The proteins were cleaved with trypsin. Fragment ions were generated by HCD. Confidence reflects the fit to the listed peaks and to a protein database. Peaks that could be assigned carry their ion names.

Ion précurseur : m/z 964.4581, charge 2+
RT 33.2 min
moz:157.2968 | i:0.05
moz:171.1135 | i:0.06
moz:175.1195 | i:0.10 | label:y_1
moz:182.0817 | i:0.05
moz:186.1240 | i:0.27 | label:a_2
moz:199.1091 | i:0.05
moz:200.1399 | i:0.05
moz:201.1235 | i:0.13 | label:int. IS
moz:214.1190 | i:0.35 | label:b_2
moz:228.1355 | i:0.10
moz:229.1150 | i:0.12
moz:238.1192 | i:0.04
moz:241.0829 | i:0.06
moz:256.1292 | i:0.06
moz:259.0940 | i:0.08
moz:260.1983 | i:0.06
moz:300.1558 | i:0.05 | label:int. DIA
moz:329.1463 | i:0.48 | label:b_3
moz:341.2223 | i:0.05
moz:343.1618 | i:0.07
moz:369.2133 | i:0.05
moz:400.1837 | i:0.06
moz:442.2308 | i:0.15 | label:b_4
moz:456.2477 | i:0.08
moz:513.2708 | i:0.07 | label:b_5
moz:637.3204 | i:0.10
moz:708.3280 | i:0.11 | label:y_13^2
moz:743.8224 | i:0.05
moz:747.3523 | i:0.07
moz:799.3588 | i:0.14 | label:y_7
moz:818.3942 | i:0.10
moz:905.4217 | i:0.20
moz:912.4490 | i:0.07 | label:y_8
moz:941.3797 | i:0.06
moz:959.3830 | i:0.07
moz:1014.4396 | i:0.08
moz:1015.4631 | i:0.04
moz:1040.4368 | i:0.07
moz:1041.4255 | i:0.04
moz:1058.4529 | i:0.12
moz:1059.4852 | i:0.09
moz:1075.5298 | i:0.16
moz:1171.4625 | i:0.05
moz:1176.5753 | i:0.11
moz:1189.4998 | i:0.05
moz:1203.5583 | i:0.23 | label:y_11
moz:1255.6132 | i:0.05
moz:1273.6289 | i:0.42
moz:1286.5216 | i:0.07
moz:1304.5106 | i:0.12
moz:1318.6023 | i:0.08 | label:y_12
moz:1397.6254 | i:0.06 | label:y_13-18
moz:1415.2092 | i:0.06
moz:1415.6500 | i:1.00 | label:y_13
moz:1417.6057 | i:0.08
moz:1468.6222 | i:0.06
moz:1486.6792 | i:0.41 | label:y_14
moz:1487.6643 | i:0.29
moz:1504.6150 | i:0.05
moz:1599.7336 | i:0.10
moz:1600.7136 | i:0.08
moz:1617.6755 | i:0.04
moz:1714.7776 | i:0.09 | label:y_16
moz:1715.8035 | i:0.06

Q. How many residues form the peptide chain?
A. It has 18 residues.

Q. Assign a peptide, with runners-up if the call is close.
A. NVDIAPDGSFISSTSFDR
Est. probability: 0.99